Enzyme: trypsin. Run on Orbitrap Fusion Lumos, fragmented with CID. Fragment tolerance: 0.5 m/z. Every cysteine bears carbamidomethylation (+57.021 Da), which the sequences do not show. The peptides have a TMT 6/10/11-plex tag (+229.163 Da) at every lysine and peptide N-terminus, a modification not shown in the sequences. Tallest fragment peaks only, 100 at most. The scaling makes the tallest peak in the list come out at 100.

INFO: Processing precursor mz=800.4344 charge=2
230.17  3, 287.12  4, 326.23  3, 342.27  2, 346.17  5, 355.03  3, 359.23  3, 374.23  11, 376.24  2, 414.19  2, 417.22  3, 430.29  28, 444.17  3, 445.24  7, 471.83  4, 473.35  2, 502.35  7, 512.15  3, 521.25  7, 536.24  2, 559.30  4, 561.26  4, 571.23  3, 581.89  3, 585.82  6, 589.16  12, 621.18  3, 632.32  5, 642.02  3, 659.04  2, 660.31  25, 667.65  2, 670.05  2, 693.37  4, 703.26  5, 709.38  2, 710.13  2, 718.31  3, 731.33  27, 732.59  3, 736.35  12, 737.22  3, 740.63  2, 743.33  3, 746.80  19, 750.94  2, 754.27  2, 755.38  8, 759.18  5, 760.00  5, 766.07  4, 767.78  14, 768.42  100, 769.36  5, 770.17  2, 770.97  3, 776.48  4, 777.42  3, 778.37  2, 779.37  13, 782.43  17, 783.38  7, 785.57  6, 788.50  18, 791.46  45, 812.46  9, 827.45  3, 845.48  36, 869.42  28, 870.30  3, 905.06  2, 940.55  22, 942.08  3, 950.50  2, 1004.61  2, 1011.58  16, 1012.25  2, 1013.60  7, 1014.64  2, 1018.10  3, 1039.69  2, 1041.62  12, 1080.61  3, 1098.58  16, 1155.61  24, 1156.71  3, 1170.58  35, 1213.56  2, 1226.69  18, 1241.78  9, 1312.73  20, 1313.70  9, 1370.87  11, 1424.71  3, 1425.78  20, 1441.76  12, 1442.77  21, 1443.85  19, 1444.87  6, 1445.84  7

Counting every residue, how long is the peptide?
16 residues long.

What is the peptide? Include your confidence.
GSAGSAAGGPVEAAIR (99%)

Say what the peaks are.
y3 +AIR = 359.23 | y4 +A = 430.29 | y5 +E = 559.30 | y7 +PV = 755.38 | y8 +G = 812.46 | y9 +G = 869.42 | y10 +A = 940.55 | y11 +A = 1011.58 | y12 +S = 1098.58 | y13 +G = 1155.61 | y14 +A = 1226.69 | y15 +S = 1313.70 | b1 +G = 287.12 | b2 +S = 374.23 | b3 +A = 445.24 | b4 +G = 502.35 | b6 +SA = 660.31 | b7 +A = 731.33 | b8 +G = 788.50 | b9 +G = 845.48 | b11 +PV = 1041.62 | b12 +E = 1170.58 | b13 +A = 1241.78 | b14 +A = 1312.73 | b15 +I = 1425.78 | y3-NH3 = 342.27 | y12-H2O = 1080.61 | b5-H2O = 571.23 | b9-H2O = 827.45 | a2 = 346.17 | a3 = 417.22 | a5 = 561.26 | a6 = 632.32 | a11 = 1013.60 | parent-H2O++ = 791.46 | y9 M+1 = 870.30 | y13 M+1 = 1156.71

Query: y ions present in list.
y3, y4, y5, y7, y8, y9, y10, y11, y12, y13, y14 and y15.

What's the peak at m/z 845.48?
The peak at m/z 845.48 belongs to b9, i.e. the first 9 residues (GSAGSAAGG), charge 1+.